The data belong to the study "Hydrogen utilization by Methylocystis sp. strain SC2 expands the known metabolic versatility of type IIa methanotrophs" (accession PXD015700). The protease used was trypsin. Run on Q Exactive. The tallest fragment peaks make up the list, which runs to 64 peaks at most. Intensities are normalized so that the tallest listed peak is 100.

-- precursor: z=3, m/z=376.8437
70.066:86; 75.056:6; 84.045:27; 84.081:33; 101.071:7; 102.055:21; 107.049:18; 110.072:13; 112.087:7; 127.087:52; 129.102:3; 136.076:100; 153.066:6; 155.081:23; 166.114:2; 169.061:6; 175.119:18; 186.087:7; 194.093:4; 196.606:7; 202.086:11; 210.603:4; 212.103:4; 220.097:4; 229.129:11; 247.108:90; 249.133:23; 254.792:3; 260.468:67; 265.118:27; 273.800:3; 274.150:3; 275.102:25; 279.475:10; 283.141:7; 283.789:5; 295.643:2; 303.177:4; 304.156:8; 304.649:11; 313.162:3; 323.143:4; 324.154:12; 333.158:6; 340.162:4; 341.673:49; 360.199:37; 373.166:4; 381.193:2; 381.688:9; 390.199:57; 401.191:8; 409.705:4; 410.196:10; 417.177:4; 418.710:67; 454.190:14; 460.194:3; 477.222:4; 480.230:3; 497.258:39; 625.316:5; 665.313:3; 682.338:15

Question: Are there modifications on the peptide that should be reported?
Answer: None to report.

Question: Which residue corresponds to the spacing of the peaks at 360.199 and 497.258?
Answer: The gap is 137.059, which matches histidine (H), residue mass 137.059.

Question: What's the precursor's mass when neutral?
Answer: It is 1127.509 Da, since (m/z − 1.00728) × 3 gives that value.

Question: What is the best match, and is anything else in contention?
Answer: EYGPGQHGQR
Match probability: 0.99

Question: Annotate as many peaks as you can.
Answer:
immonium P	70.066
immonium E-18	84.045
immonium Q	101.071
a1	102.055
immonium H	110.072
immonium R-17	112.087
internal GP-28	127.087
immonium Y	136.076
internal GP	155.081
y1	175.119
internal GQ	186.087
internal GPG	212.103
y4^2+	249.133
y7^3+	260.468
a2	265.118
b2-18	275.102
y8^3+	279.475
internal PGQ	283.141
y2	303.177
y5-17^2+	304.649
y5^2+	313.162
y6-17^2+	333.158
internal GPGQ	340.162
y6^2+	341.673
y3	360.199
y7-17^2+	381.688
y7^2+	390.199
y8-17^2+	410.196
y8^2+	418.710
internal PGQHG	477.222
y4-17	480.230
y4	497.258
y5	625.316
y6-17	665.313
y6	682.338